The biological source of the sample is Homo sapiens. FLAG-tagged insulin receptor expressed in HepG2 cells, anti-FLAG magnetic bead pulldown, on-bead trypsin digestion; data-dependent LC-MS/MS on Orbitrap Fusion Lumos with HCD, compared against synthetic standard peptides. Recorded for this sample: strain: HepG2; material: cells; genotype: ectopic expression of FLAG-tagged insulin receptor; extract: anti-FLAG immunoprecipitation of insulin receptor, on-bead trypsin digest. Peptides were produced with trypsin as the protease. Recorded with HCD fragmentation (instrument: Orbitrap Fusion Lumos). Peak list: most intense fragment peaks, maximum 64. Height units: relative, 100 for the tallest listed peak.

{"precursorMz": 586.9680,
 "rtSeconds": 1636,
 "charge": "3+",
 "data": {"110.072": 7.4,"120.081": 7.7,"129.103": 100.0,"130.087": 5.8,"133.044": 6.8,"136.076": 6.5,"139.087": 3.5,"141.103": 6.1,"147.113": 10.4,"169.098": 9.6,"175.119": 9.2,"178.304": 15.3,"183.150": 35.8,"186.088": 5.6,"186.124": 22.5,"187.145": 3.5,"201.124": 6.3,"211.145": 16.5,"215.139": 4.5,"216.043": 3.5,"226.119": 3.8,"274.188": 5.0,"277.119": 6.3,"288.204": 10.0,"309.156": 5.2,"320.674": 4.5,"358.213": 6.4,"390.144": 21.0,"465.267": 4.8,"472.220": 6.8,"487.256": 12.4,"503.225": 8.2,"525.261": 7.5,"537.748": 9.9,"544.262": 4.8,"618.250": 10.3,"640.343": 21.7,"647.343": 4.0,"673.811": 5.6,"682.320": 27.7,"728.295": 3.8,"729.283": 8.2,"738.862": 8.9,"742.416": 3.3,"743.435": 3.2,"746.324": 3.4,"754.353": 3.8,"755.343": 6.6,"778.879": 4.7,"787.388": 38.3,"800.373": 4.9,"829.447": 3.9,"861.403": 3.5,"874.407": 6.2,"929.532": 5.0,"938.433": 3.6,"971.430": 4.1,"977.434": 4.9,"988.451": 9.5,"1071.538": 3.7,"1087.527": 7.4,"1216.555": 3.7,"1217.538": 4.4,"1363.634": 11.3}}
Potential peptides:
  GKPIFEVNKQDIY(ph)K (confidence 99%)
Molecular formula: C78H124N19O25P; Mass error: +3.9 ppm; Matched intensity: 59%; Cleavages seen: 11 of 13; Species: Homo sapiens; Measured neutral mass: 1757.882 Da
Marked peaks: imm(F) at 120.081, y1-H2O at 129.103, y1-NH3 at 130.087, imm(Y) at 136.076, y1 at 147.113, b2-NH3 at 169.098, b2 at 186.124, imm(Y(ph)) at 216.043, int. PIF at 358.213, y2 at 390.144, int. PIFE at 487.256, y3 at 503.225, y12(3+) at 525.261, y8(2+) at 544.262, y4 at 618.250, y10-NH3(2+) at 673.811, y10(2+) at 682.320, y5-H2O at 728.295, y5-NH3 at 729.283, y11(2+) at 738.862, y12-NH3(2+) at 778.879, y12(2+) at 787.388, y6 at 874.407, y7-NH3 at 971.430, y7 at 988.451, y8 at 1087.527, y9 at 1216.555, y10 at 1363.634